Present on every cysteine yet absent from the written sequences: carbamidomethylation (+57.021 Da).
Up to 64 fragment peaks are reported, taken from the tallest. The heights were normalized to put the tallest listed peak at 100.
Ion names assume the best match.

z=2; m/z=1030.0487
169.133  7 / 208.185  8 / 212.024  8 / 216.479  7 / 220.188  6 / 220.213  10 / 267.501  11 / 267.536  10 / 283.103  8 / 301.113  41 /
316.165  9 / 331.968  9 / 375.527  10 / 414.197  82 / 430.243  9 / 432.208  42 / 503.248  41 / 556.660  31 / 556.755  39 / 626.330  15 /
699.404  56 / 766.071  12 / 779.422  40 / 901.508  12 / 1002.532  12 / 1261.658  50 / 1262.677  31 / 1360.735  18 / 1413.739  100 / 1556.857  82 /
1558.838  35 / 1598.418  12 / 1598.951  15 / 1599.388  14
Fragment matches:
  699.40 y7
  901.51 y9
  1261.66 y13
  1360.74 y14
  1556.86 y16
  432.21 b4
  503.25 b5
  301.11 b3-18
  414.20 b4-18
Peptide: (+43.01)-TSSLAPVVGTTTTTPSPSAIK (0.90)
Formula: C88H151N23O33
Theoretical neutral mass: 2058.0845 Da
Mass error: -0.8 ppm
Explained intensity: 48%
Protein match: Proline-rich protein PRCC (PRCC, Q92733)
Taxon: Homo sapiens
Residues the ladder does not order: T1-L4, P6-V7, G9-T12, P15-K21

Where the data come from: The sample was obtained from Homo sapiens. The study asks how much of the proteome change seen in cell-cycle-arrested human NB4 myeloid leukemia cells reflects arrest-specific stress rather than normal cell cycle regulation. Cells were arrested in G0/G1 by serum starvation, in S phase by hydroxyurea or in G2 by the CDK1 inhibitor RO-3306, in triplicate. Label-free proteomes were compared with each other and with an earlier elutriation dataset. Recorded for this sample: strain: NB4; material: cells; medium: RPMI-1640; method: label-free nanoLC-MS/MS, Q Exactive, Top10 HCD. The peptides come from proteins digested with trypsin. Fragment ions were generated by HCD.